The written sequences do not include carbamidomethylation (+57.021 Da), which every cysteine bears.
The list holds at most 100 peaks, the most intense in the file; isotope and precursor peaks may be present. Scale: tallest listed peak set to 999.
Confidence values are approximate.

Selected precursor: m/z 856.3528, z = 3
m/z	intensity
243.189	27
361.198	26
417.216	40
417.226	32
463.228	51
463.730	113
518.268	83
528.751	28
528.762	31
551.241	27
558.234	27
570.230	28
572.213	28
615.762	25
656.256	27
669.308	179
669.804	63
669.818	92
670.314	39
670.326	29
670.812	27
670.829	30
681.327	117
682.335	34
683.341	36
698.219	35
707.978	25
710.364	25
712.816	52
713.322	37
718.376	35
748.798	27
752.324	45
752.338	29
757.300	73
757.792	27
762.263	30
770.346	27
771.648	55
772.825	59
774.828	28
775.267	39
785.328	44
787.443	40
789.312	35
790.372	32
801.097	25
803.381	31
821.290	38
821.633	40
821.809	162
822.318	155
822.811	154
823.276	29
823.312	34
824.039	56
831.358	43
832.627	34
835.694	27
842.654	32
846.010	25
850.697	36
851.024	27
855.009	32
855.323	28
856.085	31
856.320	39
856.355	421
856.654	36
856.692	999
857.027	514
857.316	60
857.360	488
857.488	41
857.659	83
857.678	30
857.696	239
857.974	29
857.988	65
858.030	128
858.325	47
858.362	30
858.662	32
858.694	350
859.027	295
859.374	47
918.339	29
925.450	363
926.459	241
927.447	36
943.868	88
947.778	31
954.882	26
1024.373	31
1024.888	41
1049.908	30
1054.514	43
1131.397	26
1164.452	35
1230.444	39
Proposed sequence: LKS(+79.97)VEDEM(+15.99)DSPGEEPFYTGQGR (fairly confident, 90%)
PTMs: phosphorylation on S3 and oxidation on M8
Theoretical neutral mass: 2566.0571 Da
Precursor mass error: -8.0 ppm
Explained intensity: 52%
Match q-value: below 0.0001
Taxon: Homo sapiens
Identified fragments: 417.216 y4+ | 463.228 y8++ | 518.268 y5+ | 572.213 b9++ | 669.308 y12++ | 669.804 y12++ iso1 | 681.327 y6+ | 682.335 y6+ iso1 | 712.816 y13++ | 713.322 y13++ iso1 | 752.324 b6+ | 757.300 b13++ | 770.346 y14++ | 772.825 b14-H3PO4++ | 821.809 b14++ | 856.355 p+++ | 856.692 p+++ iso1 | 857.027 p+++ iso2 | 857.360 p+++ iso3 | 925.450 y8+ | 926.459 y8+ iso1 | 943.868 b16++ | 1230.444 b10+

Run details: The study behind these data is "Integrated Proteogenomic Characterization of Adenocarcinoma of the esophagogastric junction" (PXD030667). The sample comes from Homo sapiens. Proteins were subjected to digestion with trypsin. Acquired on autoflex.